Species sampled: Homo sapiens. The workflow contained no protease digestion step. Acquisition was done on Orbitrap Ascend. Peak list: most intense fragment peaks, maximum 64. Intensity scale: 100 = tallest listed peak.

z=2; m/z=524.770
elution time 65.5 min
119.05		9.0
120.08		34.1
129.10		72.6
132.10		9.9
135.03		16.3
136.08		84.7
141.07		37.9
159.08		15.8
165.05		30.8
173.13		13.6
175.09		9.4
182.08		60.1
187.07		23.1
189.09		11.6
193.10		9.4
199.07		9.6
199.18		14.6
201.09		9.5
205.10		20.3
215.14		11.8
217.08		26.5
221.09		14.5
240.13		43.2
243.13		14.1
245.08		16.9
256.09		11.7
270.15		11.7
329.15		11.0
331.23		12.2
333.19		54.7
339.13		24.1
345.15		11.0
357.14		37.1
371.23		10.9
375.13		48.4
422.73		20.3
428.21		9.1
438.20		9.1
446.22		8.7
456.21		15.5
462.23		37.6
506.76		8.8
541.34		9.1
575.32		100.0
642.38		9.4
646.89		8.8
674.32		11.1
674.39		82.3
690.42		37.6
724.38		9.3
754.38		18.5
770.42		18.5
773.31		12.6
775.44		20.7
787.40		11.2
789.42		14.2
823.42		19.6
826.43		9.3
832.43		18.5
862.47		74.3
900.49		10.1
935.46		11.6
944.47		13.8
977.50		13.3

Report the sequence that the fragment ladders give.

The precursor sits at m/z 524.770 with charge 2+, so the neutral mass is 1047.525 Da.

The y ions, taken from the C-terminus, build up from water plus a proton (19.018):
y1 205.10: +186.08 = W
y2 333.19: +128.09 = K
y3 462.23: +129.04 = E
y4 575.32: +113.09 = L/I
y5 674.39: +99.07 = V
y6 775.44: +101.05 = T
y7 862.47: +87.03 = S
y8 977.50: +115.03 = D
Delta (MH+ - last y): 71.03 = A

This spectrum was matched to ADSTVIEKW, which has a computed mass of 1047.524 Da. The ladders do not distinguish L from I.

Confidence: 99%
Marked peaks: 159.08 a2 | 187.07 b2 | 205.10 y1 | 256.09 b3-18 | 333.19 y2 | 357.14 b4-18 | 371.23 int IEK | 456.21 b5-18 | 462.23 y3 | 575.32 y4 | 674.39 y5 | 775.44 y6 | 826.43 b8-18 | 862.47 y7 | 977.50 y8